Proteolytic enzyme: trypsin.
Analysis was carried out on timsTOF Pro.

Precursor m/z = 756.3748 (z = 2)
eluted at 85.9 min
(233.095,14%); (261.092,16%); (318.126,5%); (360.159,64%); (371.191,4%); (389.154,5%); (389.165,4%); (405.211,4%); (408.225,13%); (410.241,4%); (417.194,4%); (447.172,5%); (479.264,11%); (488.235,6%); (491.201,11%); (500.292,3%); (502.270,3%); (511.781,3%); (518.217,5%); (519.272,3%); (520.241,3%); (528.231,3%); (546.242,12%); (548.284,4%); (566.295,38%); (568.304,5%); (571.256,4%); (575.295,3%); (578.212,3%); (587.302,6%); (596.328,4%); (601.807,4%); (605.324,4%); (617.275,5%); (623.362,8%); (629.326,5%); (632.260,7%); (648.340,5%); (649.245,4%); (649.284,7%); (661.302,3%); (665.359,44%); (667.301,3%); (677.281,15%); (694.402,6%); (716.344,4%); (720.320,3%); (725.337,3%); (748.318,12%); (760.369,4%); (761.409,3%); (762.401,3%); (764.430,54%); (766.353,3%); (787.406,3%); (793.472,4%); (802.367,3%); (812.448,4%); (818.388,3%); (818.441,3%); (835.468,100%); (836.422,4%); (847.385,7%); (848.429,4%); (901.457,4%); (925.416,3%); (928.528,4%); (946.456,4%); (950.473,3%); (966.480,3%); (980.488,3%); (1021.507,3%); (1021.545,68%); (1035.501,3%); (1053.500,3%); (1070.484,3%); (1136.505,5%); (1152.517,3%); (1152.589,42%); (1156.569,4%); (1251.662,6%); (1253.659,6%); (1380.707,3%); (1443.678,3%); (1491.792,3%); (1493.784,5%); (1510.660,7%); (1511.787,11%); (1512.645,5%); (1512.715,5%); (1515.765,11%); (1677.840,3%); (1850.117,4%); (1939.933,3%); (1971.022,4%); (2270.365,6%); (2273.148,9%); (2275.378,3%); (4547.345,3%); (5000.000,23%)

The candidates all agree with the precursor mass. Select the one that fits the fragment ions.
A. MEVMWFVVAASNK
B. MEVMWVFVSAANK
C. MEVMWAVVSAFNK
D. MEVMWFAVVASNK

Choice C (MEVMWAVVSAFNK).

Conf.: confident
Marked peaks:
* 408.225 = y3
* 479.264 = y4
* 566.295 = y5
* 665.359 = y6
* 764.430 = y7
* 835.468 = y8
* 1021.545 = y9
* 1152.589 = y10
* 1251.662 = y11
* 1380.707 = y12
* 261.092 = b2
* 360.159 = b3
* 491.201 = b4
* 677.281 = b5
* 748.318 = b6
* 847.385 = b7
* 946.456 = b8
* 548.284 = y5-H2O
* 648.340 = y6-NH3
* 818.441 = y8-NH3
* 502.270 = y9-H2O^2
* 233.095 = a2
* 649.284 = a5
* 720.320 = a6
* 318.126 = internal MW
* 389.165 = internal MWA
* 405.211 = internal VSAF
* 417.194 = internal VMW
* 488.235 = internal VMWA
* 546.242 = internal EVMW